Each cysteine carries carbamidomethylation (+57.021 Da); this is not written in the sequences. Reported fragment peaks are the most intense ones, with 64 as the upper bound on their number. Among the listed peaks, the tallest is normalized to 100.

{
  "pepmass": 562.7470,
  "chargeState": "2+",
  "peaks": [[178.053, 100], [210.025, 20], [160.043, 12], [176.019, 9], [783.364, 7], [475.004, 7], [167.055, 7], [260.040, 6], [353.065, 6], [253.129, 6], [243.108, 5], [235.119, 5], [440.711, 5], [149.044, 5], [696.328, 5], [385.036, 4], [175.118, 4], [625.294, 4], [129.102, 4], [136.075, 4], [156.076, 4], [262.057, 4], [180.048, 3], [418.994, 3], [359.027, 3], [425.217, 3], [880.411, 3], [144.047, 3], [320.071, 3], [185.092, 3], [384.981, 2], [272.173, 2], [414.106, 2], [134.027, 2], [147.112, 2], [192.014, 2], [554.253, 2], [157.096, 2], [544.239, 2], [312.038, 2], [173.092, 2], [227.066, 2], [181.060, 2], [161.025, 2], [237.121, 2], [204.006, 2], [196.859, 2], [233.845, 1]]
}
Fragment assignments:
  175.118 y1 +R
  425.217 y3 +SY
  554.253 y4 +E
  625.294 y5 +A
  696.328 y6 +A
  783.364 y7 +S
  880.411 y8 +P
  440.711 y8 2+
  227.066 b2-H2O
  136.075 imm. Y
Potential peptides:
  EDPSAAESYR 0.90
Mods: none
Formula: C46H69N13O20
Theoretical neutral mass: 1123.4782 Da
Explained intensity: 13%
Measured neutral mass: 1123.479 Da
Residues the ladder does not order: E1-D2, S8-Y9

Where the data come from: Sampled organism(s): Mus musculus. Enzymatic digestion was performed using trypsin. Instrument: Q Exactive HF. The software merged each recognised isotope cluster into one peak at charge 1.